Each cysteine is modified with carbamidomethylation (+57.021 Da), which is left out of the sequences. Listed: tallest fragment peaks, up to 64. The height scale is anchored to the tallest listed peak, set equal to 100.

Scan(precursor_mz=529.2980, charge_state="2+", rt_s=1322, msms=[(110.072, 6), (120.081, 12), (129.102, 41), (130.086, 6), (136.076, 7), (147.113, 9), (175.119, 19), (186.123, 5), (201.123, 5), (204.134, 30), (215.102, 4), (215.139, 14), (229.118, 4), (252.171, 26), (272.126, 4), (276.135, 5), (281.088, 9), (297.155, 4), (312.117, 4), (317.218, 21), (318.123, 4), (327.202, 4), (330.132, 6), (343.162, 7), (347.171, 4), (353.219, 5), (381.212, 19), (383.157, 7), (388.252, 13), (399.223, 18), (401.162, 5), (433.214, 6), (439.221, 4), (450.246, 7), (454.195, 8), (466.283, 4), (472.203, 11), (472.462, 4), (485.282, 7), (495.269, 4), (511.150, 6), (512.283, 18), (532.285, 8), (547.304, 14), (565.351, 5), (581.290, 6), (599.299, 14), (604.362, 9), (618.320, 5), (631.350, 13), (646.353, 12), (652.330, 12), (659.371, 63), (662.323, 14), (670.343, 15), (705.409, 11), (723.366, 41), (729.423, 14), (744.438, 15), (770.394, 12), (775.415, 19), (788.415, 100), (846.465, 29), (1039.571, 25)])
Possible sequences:
1. [Formyl]-LKEEAAALGK: strong
Calculated mass: 1056.5815 Da; Bonds covered: 7 of 9; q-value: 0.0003
Peak annotations:
- y(1)-H2O, 129.102
- y(1)-NH3, 130.086
- y(1), 147.113
- y(2)-H2O, 186.123
- y(2), 204.134
- b(2)-H2O, 252.171
- internal EAA, 272.126
- internal EEA-H2O, 312.117
- y(3), 317.218
- internal AAAL, 327.202
- internal EEA, 330.132
- internal EAAA, 343.162
- b(3)-H2O, 381.212
- y(4), 388.252
- b(3), 399.223
- y(9)-NH3^2+, 450.246
- b(5)-H2O, 581.290
- b(5), 599.299
- b(6)-H2O, 652.330
- y(7), 659.371
- b(6), 670.343
- b(7)-H2O, 723.366
- y(8), 788.415

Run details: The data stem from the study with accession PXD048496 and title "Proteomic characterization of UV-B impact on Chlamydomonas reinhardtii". Sample source (organism): Chlamydomonas reinhardtii. Digestion enzyme: trypsin. The experiment used Q Exactive HF as its mass spectrometer.